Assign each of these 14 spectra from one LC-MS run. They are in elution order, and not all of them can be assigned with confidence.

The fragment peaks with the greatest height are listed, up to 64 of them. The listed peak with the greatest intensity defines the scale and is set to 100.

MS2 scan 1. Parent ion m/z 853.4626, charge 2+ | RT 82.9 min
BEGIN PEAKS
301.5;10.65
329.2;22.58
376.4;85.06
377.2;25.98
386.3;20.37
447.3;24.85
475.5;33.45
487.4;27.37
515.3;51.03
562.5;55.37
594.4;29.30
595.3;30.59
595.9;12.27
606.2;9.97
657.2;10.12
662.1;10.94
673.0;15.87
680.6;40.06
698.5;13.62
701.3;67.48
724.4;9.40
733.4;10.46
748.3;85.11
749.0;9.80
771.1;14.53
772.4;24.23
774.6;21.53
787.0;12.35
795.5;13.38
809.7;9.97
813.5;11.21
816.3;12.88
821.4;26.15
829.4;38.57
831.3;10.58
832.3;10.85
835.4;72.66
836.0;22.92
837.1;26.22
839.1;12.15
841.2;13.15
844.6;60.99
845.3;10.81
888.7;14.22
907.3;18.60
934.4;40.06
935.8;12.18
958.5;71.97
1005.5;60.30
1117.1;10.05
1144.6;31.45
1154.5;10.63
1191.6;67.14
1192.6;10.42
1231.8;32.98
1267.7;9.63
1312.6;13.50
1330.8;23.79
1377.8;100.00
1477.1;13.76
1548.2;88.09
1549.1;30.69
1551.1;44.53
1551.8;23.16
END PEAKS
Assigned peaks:
* 376.4 = y1
* 475.5 = y2
* 562.5 = y3
* 748.3 = y4
* 934.4 = y6
* 1005.5 = y7
* 1191.6 = y9
* 1377.8 = y11
* 329.2 = b1
* 386.3 = b2
* 515.3 = b3
* 701.3 = b5
* 772.4 = b6
* 829.4 = b7
* 958.5 = b8
* 1144.6 = b9
* 1231.8 = b10
* 1330.8 = b11
* 1312.6 = b11-H2O
* 487.4 = a3
* 844.6 = p-H2O++
* 1192.6 = y9 isotope
Suggested sequence: [TMT6plex]-VGEGEAGQ[Deamidated]WSVK[TMT6plex], 99%
Formula: C70[13C]8H122N16[15N]2O24; Species: Mus musculus

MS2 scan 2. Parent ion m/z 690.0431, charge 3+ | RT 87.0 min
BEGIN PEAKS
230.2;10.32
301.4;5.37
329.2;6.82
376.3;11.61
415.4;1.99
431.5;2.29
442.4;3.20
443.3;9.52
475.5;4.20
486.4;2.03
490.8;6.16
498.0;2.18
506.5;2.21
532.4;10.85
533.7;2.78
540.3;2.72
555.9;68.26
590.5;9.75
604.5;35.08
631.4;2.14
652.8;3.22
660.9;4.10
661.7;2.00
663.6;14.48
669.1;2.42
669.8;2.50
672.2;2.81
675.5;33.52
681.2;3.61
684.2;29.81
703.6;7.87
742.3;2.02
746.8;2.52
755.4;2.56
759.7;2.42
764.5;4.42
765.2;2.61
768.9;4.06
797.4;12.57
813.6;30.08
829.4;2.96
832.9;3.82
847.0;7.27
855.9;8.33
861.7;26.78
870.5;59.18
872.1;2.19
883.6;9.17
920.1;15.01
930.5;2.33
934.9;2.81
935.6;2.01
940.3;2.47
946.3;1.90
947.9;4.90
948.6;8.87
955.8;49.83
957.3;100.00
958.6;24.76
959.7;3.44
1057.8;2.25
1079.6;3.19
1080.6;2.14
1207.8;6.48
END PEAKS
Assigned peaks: -
Suggested sequence: unidentified

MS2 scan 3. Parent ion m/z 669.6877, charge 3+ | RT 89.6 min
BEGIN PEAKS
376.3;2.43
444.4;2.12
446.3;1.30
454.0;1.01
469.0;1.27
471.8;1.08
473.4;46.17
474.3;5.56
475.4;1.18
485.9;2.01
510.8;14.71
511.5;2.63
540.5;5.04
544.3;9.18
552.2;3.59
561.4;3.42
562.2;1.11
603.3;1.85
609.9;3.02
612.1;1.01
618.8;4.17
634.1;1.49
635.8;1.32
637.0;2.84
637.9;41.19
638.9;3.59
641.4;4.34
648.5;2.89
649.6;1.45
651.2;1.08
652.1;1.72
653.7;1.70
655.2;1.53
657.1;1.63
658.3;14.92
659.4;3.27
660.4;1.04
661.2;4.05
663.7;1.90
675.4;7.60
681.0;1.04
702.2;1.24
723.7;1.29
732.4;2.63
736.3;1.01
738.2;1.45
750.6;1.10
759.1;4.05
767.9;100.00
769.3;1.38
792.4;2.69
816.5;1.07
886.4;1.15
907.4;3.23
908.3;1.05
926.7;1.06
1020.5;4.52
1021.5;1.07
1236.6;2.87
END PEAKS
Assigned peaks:
* 376.3 = y1
* 473.4 = y2
* 544.3 = y3
* 658.3 = y4
* 661.2 = b4
* 792.4 = b5
* 907.4 = b6
* 1020.5 = b7
* 510.8 = b7++
* 561.4 = b8++
* 1236.6 = b9
* 618.8 = b9++
* 675.4 = b10++
* 732.4 = b11++
* 767.9 = b12++
* 641.4 = y4-NH3
* 552.2 = b8-H2O++
* 609.9 = b9-H2O++
* 474.3 = y2 isotope
* 659.4 = y4 isotope
* 908.3 = b6 isotope
* 1021.5 = b7 isotope
Suggested sequence: [TMT6plex]-SESQMDITDINAPK[TMT6plex], 99%
Formula: C79[13C]8H145N19[15N]2O30S; Species: Mus musculus

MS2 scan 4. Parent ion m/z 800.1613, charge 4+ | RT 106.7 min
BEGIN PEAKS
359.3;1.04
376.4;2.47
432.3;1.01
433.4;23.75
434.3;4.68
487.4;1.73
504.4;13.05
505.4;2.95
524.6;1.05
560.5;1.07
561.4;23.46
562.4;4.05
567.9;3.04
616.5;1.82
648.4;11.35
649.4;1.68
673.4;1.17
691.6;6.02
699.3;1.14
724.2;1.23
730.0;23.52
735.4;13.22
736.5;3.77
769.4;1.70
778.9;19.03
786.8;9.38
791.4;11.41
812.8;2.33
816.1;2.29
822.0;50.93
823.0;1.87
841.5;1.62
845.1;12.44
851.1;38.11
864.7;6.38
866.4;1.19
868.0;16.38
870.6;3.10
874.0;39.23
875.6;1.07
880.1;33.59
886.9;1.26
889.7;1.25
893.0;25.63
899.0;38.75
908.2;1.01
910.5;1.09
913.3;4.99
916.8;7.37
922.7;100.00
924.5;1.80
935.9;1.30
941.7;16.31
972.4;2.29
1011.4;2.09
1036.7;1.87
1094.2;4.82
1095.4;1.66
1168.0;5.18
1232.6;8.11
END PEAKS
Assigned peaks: -
Suggested sequence: no reliable match

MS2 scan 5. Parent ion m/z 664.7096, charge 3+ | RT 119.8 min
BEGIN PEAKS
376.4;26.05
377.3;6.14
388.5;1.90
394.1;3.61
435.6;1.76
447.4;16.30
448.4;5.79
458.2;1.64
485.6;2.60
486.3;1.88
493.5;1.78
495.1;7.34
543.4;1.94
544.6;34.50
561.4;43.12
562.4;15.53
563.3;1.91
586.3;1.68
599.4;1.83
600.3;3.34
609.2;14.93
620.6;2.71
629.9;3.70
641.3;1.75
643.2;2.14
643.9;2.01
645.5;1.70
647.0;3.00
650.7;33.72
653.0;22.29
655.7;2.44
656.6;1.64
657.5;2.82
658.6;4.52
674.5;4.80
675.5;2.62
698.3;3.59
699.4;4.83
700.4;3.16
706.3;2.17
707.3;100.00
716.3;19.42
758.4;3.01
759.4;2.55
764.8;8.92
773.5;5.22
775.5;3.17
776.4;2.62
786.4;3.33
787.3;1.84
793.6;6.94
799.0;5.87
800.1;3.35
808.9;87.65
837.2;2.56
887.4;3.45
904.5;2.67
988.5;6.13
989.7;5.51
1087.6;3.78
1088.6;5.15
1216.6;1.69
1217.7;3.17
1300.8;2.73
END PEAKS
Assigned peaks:
* 376.4 = y1
* 447.4 = y2
* 561.4 = y3
* 1217.7 = y9
* 609.2 = y9++
* 775.5 = b4
* 716.3 = b10++
* 773.5 = b11++
* 764.8 = b11-H2O++ or b11-NH3++
* 808.9 = b12++ or y12++
* 448.4 = y2 isotope
* 562.4 = y3 isotope
Suggested sequence: [TMT6plex]-M[Oxidation]IQ[Deamidated]RLTAEIENAK[TMT6plex], 75% / [TMT6plex]-M[Oxidation]IQ[Deamidated]RLTAEEINAK[TMT6plex], 5%

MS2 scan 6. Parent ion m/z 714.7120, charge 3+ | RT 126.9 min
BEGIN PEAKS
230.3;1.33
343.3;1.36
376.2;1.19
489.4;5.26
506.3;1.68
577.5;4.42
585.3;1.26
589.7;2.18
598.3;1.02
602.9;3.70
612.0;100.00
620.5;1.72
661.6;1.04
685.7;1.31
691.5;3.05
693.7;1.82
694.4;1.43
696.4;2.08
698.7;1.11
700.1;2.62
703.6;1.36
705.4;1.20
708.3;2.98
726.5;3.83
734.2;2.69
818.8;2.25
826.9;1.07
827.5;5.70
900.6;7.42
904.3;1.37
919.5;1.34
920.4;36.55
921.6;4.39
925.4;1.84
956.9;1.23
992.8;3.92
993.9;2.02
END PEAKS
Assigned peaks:
* 489.4 = y2
* 691.5 = y4
* 612.0 = y9++
* 900.6 = y14++
* 577.5 = b3
* 708.3 = b4
* 920.4 = b6
* 726.5 = b11++
* 827.5 = b13++
* 602.9 = y9-H2O++
* 921.6 = b6 isotope
Suggested sequence: [TMT6plex]-IYAMPDPTVPDSDIK[TMT6plex] with a sodium ion in place of a proton (+21.982 Da); the site is not settled, 90%
Species: Mus musculus

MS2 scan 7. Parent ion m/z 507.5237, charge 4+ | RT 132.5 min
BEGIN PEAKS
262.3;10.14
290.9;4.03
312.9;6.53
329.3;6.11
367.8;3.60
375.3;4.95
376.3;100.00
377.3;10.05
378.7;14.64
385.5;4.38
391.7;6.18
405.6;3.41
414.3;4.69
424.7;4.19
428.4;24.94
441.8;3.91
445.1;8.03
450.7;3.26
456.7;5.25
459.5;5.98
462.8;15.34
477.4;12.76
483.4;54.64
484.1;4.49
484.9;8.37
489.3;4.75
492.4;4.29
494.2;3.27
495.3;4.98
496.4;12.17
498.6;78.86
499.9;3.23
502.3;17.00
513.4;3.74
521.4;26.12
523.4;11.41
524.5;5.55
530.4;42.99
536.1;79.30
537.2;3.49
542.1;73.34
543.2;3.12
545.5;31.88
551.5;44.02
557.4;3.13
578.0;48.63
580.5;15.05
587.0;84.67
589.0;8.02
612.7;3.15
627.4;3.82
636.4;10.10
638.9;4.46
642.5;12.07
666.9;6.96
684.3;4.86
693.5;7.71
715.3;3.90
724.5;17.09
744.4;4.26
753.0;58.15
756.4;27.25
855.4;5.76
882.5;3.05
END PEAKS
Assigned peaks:
* 376.3 = y1
* 523.4 = y2
* 262.3 = y2++
* 580.5 = y3
* 530.4 = y8++
* 587.0 = y9++
* 636.4 = y10++
* 693.5 = y11++
* 329.3 = b1
* 642.5 = b4
* 484.9 = b7++
* 578.0 = b9++
* 724.5 = b12++
* 753.0 = b13++
* 521.4 = y8-H2O++
* 756.4 = b5 or y5-H2O
* 377.3 = y1 isotope
Suggested sequence: [TMT6plex]-VPSENVLGEVGDGFK[TMT6plex] and a sodium ion in place of a proton (+21.982 Da), position not fixed by the fragments, 90%
Species: Mus musculus

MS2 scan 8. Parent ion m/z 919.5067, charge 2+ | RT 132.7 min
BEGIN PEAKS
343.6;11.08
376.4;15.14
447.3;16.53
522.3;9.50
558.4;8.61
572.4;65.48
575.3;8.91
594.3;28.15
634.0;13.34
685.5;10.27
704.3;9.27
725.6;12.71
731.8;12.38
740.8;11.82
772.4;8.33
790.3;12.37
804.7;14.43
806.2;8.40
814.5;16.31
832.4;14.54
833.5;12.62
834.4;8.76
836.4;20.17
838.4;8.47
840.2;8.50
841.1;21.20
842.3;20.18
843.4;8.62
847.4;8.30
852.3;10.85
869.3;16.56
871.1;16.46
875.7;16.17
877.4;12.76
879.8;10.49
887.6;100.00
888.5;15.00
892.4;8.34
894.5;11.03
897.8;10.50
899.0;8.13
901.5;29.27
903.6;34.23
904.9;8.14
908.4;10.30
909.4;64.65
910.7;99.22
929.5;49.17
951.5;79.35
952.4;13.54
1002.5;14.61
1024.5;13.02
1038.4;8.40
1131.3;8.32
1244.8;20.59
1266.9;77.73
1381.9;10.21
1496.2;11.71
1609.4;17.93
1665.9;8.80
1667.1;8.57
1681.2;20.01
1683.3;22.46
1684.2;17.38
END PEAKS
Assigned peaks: -
Suggested sequence: no reliable match

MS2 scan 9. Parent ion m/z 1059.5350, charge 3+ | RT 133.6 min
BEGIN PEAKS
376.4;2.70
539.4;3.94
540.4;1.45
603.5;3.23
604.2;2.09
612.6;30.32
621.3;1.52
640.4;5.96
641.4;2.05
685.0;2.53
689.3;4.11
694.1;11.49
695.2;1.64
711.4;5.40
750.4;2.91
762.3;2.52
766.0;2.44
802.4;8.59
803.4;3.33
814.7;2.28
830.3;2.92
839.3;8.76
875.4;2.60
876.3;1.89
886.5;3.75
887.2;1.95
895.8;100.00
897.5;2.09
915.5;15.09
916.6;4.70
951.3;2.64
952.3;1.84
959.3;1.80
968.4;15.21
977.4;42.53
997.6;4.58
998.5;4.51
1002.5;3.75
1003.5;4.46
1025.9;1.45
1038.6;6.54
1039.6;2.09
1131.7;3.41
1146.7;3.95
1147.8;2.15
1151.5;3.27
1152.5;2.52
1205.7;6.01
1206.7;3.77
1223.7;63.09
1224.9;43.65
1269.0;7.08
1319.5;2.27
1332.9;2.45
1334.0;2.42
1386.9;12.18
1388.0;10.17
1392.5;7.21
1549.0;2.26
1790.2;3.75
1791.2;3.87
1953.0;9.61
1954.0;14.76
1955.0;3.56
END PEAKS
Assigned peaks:
* 376.4 = y1
* 539.4 = y2
* 640.4 = y3
* 711.4 = y4
* 997.6 = y7
* 1223.7 = y9
* 612.6 = y9++
* 1386.9 = y10
* 694.1 = y10++
* 750.4 = y11++
* 814.7 = y12++
* 689.3 = b4
* 802.4 = b5
* 915.5 = b6
* 1002.5 = b7
* 1146.7 = b9
* 1332.9 = b10
* 895.8 = b14++
* 1953.0 = b15
* 977.4 = b15++
* 1205.7 = y9-H2O
* 897.5 = b6-H2O
* 766.0 = b12-H2O++
* 886.5 = b14-H2O++
* 968.4 = b15-H2O++
* 839.3 = b13++ or y5
* 540.4 = y2 isotope
* 641.4 = y3 isotope
* 803.4 = b5 isotope
* 916.6 = b6 isotope
* 1147.8 = b9 isotope
* 1224.9 = y9 isotope
* 1334.0 = b10 isotope
* 1388.0 = y10 isotope
Suggested sequence: [TMT6plex]-ENSEILSGSWSEQLYPEGTQATYK[TMT6plex] picked at isotope +1, 70% / [TMT6plex]-ENSEILSGSWSEQ[Deamidated]LYPEGTQATYK[TMT6plex], 15%
Species: Mus musculus

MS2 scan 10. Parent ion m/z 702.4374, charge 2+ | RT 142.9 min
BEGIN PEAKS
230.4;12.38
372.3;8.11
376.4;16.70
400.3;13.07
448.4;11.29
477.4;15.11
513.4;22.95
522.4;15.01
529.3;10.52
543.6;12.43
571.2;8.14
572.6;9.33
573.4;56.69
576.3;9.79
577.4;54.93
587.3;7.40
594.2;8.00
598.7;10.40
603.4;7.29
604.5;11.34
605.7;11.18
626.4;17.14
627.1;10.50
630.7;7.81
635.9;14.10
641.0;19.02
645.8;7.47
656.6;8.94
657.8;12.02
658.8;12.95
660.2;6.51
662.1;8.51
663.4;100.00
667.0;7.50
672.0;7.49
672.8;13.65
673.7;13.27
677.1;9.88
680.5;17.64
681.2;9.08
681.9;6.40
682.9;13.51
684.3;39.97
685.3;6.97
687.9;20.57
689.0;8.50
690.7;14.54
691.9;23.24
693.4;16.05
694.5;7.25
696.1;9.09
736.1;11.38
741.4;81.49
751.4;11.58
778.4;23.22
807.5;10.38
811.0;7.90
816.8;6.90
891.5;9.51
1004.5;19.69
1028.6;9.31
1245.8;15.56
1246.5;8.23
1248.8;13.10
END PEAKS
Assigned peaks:
* 376.4 = y1
* 477.4 = y2
* 663.4 = y3
* 778.4 = y4
* 891.5 = y5
* 1004.5 = y6
* 400.3 = b2
* 513.4 = b3
* 626.4 = b4
* 741.4 = b5
* 1028.6 = b7
* 372.3 = a2
* 693.4 = p-H2O++
Suggested sequence: [TMT6plex]-GILLN[Deamidated]WTK[TMT6plex], 99%
Formula: C61[13C]8H112N12[15N]2O16

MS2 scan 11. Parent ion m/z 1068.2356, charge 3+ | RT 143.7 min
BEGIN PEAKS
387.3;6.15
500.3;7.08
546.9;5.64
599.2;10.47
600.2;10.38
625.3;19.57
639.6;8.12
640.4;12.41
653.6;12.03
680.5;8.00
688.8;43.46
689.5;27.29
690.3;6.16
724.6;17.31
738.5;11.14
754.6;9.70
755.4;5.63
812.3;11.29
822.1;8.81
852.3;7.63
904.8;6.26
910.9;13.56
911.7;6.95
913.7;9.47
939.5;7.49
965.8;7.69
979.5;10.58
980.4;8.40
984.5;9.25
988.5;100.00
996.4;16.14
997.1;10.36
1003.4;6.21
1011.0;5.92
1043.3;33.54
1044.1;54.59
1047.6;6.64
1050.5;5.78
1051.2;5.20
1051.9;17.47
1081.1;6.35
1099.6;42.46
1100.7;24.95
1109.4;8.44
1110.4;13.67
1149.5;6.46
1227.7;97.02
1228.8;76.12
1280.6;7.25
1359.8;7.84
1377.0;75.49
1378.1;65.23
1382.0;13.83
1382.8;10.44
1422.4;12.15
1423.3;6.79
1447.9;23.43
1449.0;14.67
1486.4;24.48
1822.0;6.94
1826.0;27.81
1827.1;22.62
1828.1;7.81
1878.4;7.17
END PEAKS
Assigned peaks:
* 625.3 = y5
* 738.5 = y6
* 852.3 = y7
* 996.4 = y9
* 640.4 = y12++
* 1377.0 = y13
* 688.8 = y13++
* 1447.9 = y14
* 724.6 = y14++
* 910.9 = y17++
* 988.5 = y19++
* 1051.9 = y20++
* 754.6 = b6
* 984.5 = b8
* 1099.6 = b9
* 1227.7 = b10
* 1382.0 = b12
* 1826.0 = b16
* 913.7 = b16++
* 1359.8 = y13-NH3
* 1043.3 = y20-H2O++
* 904.8 = b16-H2O++
* 1109.4 = y10 or y21++
* 755.4 = b6 isotope
* 1100.7 = b9 isotope
* 1228.8 = b10 isotope
* 1378.1 = y13 isotope
* 1382.8 = b12 isotope
* 1449.0 = y14 isotope
* 1827.1 = b16 isotope
Suggested sequence: [TMT6plex]-GLGPSLTEDQPGPYLAPGLLGSNIHQQGR picked at isotope +1, 85%
Formula: C138[13C]4H226N39[15N]O44; Species: Mus musculus

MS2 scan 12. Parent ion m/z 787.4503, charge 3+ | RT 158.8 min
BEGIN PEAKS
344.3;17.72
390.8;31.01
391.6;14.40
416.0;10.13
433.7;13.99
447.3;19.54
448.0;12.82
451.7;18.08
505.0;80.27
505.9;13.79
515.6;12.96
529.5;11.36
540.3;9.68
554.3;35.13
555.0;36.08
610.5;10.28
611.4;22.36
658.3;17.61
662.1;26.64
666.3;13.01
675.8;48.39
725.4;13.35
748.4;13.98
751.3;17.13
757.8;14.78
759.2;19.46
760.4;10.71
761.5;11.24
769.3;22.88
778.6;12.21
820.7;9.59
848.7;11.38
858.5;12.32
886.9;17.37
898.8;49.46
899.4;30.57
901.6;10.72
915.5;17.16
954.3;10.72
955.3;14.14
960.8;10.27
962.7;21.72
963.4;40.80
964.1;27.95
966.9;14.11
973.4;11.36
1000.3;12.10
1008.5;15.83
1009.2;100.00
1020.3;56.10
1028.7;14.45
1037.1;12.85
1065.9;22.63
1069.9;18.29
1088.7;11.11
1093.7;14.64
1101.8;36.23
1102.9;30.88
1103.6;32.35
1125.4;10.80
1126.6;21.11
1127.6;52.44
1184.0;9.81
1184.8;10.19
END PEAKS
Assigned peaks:
* 901.6 = y6
* 666.3 = y10++
* 886.9 = y15++
* 1008.5 = y17++
* 344.3 = b1
* 759.2 = b5
* 858.5 = b6
* 915.5 = b7
* 1028.7 = b8
* 416.0 = y5++ or y3
Suggested sequence: [TMT6plex]-NPFGNVGLLMGEAGK[TMT6plex]QLR picked at isotope +1, 95%
Formula: C99[13C]8H177N27[15N]2O28S; Species: Mus musculus

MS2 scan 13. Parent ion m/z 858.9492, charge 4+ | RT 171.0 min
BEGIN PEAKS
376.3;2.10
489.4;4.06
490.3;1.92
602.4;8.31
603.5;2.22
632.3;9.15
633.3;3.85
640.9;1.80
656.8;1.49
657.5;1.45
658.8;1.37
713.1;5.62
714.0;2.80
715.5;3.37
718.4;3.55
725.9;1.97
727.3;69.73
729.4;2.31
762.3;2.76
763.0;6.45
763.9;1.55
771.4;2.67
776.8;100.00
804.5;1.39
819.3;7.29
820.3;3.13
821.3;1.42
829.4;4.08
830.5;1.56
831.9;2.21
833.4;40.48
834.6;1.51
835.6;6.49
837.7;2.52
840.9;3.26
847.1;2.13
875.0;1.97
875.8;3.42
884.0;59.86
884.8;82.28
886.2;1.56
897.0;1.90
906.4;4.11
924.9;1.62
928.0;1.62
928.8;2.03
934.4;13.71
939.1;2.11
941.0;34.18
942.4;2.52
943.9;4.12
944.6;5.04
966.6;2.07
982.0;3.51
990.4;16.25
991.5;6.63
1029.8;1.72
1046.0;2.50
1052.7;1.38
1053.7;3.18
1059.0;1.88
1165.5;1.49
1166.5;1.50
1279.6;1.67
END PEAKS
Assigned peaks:
* 376.3 = y1
* 489.4 = y2
* 602.4 = y3
* 715.5 = y4
* 829.4 = y5
* 966.6 = y6
* 1053.7 = y7
* 835.6 = y12++
* 884.0 = y13++
* 941.0 = y14++
* 990.4 = y15++
* 934.4 = y23+++
* 632.3 = b3
* 729.4 = b4
* 603.5 = y3 isotope
* 633.3 = b3 isotope
* 830.5 = y5 isotope
Suggested sequence: [+229.1629]-WSEPPTCLHACVIPENIMESHNIILK[+229.1629], 90%
Species: Mus musculus

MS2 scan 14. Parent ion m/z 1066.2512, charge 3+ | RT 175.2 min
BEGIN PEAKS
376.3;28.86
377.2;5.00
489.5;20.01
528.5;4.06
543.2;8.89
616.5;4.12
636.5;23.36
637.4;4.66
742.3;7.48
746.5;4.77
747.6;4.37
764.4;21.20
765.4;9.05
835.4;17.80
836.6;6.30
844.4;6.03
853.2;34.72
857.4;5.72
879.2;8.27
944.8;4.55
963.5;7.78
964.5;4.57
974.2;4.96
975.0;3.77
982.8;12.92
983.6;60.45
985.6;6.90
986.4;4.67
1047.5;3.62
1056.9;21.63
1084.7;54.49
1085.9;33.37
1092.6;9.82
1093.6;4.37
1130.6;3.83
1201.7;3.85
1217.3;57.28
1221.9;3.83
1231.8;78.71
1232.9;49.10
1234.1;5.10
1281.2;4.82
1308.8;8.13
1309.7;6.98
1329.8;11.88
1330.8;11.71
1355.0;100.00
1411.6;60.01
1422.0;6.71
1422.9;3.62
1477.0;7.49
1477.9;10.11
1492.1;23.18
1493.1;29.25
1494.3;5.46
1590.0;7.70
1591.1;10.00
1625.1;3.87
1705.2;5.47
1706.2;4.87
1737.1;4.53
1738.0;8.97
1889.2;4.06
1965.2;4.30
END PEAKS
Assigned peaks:
* 376.3 = y1
* 489.5 = y2
* 636.5 = y3
* 764.4 = y4
* 835.4 = y5
* 963.5 = y6
* 1092.6 = y7
* 1221.9 = y8
* 1308.8 = y9
* 1422.0 = y10
* 1705.2 = y13
* 853.2 = y13++
* 1965.2 = y15
* 982.8 = y15++
* 1056.9 = y16++
* 528.5 = b3
* 857.4 = b6
* 1329.8 = b10
* 1493.1 = b11
* 1889.2 = b15
* 1217.3 = b20++
* 1281.2 = b21++
* 1355.0 = b22++
* 1411.6 = b23++
* 746.5 = y4-H2O
* 1591.1 = y12-NH3
* 974.2 = y15-H2O++
* 377.2 = y1 isotope
* 637.4 = y3 isotope
* 765.4 = y4 isotope
* 836.6 = y5 isotope
* 964.5 = y6 isotope
* 1093.6 = y7 isotope
* 1309.7 = y9 isotope
* 1330.8 = b10 isotope
* 1422.9 = y10 isotope
* 1706.2 = y13 isotope
Suggested sequence: [TMT6plex]-GQLTIDQ[Deamidated]VFPYPSVLSEEQAQFLK[TMT6plex], 30% / [TMT6plex]-GQLTIDQVFPYPSVLSEEQ[Deamidated]AQFLK[TMT6plex], 30%

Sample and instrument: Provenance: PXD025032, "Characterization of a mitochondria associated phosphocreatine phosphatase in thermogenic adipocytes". The sample under study is from Mus musculus. The protease used was trypsin. The measurements used Orbitrap Fusion Lumos as the mass spectrometer and CID for fragmentation. Fragment masses are of low resolution, good to about 0.5 m/z.